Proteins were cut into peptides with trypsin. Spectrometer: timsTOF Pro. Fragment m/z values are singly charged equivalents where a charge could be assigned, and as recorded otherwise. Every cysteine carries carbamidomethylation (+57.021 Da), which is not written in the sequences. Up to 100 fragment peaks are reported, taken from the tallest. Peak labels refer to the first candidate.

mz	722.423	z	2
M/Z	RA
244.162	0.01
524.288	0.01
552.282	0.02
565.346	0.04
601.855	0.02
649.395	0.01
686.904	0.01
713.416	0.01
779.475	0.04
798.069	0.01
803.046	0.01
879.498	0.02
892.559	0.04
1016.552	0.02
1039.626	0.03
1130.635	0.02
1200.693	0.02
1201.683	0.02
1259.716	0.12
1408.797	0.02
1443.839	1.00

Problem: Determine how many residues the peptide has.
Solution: Residues: 12.

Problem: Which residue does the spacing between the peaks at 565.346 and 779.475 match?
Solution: Observed difference: 214.129. Matching residue: lysine (K) with hydroxyisobutyrylation. Residue mass: 214.132.

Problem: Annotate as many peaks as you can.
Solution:
* 244.162 = y2
* 524.288 = a5
* 552.282 = b5
* 565.346 = y5
* 601.855 = y9++
* 686.904 = y11++
* 713.416 = precursor-H2O++
* 779.475 = y6
* 879.498 = b7
* 892.559 = y7
* 1016.552 = b8
* 1039.626 = y8
* 1200.693 = b10
* 1259.716 = y10
* 1443.839 = precursor

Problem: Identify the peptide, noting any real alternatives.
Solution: ALGYFLK(hib)HLAPK
Est. probability: 0.90
Could also be: none found

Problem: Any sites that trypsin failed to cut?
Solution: No, none.

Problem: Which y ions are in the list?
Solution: y2, y5, y6, y7, y8, y9, y10 and y11.